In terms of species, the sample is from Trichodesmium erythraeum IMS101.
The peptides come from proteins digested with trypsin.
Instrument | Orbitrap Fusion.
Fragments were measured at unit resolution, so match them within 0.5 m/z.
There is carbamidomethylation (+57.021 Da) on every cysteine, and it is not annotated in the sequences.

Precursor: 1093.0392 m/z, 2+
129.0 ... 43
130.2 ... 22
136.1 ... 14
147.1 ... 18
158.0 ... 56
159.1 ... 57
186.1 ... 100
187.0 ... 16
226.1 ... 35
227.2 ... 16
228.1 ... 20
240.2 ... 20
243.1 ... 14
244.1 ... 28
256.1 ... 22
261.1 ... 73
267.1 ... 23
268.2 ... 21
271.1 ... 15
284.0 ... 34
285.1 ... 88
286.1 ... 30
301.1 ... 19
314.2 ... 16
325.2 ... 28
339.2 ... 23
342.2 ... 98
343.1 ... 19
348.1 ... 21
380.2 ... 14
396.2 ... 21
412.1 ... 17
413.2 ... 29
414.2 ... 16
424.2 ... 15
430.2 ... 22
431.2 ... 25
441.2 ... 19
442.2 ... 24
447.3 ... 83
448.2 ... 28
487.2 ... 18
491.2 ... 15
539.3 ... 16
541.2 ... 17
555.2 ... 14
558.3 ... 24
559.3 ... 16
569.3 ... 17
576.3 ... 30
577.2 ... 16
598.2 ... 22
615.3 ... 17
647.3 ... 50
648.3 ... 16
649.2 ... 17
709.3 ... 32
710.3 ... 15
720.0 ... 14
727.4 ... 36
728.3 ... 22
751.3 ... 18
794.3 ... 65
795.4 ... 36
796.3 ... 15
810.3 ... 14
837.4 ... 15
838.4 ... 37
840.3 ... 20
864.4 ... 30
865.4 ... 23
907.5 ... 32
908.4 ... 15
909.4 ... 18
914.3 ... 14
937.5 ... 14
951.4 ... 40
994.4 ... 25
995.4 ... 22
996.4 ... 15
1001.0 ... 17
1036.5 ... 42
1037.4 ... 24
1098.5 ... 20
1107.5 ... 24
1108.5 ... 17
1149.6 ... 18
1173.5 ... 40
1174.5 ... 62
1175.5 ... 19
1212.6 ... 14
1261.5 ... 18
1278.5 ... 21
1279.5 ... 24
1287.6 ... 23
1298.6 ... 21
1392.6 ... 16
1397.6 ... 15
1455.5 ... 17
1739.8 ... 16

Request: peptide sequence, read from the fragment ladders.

The precursor at m/z 1093.0392, charge 2+, has a neutral mass of 2184.064 Da.

y fragments, read from the C-terminus, starting with one water and one proton (19.018):
y1 147.1: +128.1 = K/Q
y2 261.1: +114.0 = N
y3 447.3: +186.2 = W
y4 576.3: +129.0 = E
y5 647.3: +71.0 = A
y6 794.3: +147.0 = F
y7 907.5: +113.2 = L/I
y8 1036.5: +129.0 = E
y9 1173.5: +137.0 = H
Last y ion to whole peptide (MH+): 1011.6 = a gap (residues unknown)

b ions: N-terminus first, starting mass one proton (1.007):
b2 186.1: +185.1 = a gap, perhaps A + N, or G + K/Q
b3 285.1: +99.0 = V
b4 342.2: +57.1 = G
b5 441.2: +99.0 = V
b? 1149.6: +708.4 = a gap (residues unknown)
b? 1278.5: +128.9 = E

Given the precursor mass, the b ion at 441.2 and the y ion at 1173.5 break bonds that are 571.4 apart: a gap (residues unknown)

Partial sequence: <gap 185.1>VGV<gap 571.4>HELFAEWN(K/Q). L stands for leucine or isoleucine, which have the same mass.

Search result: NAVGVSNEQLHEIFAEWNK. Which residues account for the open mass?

Gap 185.1 -> NA (185.080)
Gap 571.4 -> SNEQL (571.260)
Its calculated mass is 2184.060 Da, and the precursor gives 2184.064.

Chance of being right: 99%
Peaks accounted for:
y1	147.1
y2	261.1
y3	447.3
y4	576.3
y5	647.3
y6	794.3
y7	907.5
y8	1036.5
y9	1173.5
y16^2+	951.4
b2	186.1
b3	285.1
b4	342.2
b5	441.2
b11	1149.6
b12	1278.5
y1-18	129.0
y2-18	243.1
y2-17	244.1
y3-17	430.2
y4-18	558.3
y11-17	1397.6
b3-18	267.1
b4-17	325.2
b5-17	424.2
b10-18	994.4
b12-17	1261.5
a2	158.0
a4	314.2
a5	413.2
imm W	159.1
y3 isotope	448.2
y5 isotope	648.3
y6 isotope	795.4
y7 isotope	908.4
y8 isotope	1037.4